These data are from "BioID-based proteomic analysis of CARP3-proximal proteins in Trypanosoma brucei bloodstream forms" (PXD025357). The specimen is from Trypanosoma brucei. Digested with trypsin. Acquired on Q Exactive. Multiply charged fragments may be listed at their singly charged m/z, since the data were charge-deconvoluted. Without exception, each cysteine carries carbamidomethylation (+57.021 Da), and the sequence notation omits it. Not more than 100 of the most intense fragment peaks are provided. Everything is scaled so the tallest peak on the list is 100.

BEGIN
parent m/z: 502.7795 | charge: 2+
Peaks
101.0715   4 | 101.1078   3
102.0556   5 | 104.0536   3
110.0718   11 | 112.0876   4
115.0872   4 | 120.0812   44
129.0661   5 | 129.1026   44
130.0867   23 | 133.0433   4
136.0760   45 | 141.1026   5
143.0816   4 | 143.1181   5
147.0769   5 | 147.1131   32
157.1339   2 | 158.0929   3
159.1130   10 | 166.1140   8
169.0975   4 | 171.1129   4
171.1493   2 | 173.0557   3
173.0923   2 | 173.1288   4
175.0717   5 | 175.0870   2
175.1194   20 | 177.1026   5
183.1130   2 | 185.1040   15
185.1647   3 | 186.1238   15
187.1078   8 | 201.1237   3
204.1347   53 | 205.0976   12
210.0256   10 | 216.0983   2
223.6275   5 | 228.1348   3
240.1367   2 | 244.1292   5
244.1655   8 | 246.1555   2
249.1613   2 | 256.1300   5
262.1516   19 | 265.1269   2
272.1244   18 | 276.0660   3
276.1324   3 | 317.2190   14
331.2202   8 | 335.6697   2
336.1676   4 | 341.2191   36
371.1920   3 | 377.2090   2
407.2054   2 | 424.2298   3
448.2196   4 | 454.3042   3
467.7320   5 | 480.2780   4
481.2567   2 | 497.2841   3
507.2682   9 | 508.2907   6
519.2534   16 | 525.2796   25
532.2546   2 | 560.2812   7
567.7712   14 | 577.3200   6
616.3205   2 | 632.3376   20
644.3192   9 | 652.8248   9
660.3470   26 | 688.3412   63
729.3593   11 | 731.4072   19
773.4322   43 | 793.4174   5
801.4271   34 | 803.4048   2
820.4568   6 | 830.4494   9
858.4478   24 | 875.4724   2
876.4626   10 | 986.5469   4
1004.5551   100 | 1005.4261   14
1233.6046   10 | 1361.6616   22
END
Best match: [+27.9949]-RPAATYLGK - highly likely, 85%
Modified residues: formylation on the N-terminus; Chemical formula: C45H73N13O13; Matched intensity: 54%; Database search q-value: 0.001; From protein: Variant surface glycoprotein MITAT 1.2 (P26332); Species: Trypanosoma brucei; Precursor neutral mass: 1003.544 Da
Ions assigned: 1004.5551 = parent | 688.3412 = b6 | 204.1347 = y2 | 136.0760 = immonium Y | 129.1026 = y1-H2O | 773.4322 = a7 | 801.4271 = b7 | 147.1131 = y1 | 660.3470 = a6 | 525.2796 = b5 | 858.4478 = b8 | 130.0867 = y1-NH3 | 185.1040 = b1 | 186.1238 = y2-H2O | 317.2190 = y3 | 830.4494 = a8 | 507.2682 = b5-H2O | 187.1078 = y2-NH3 | 820.4568 = y8 | 244.1292 = int AAT | 112.0876 = immonium R-NH3 | 480.2780 = y4 | 336.1676 = b3-NH3 | 424.2298 = b4 | 497.2841 = a5 | 101.1078 = immonium K | 240.1367 = int PAA | 265.1269 = b2-NH3 | 407.2054 = b4-NH3 | 335.6697 = b6-H2O^2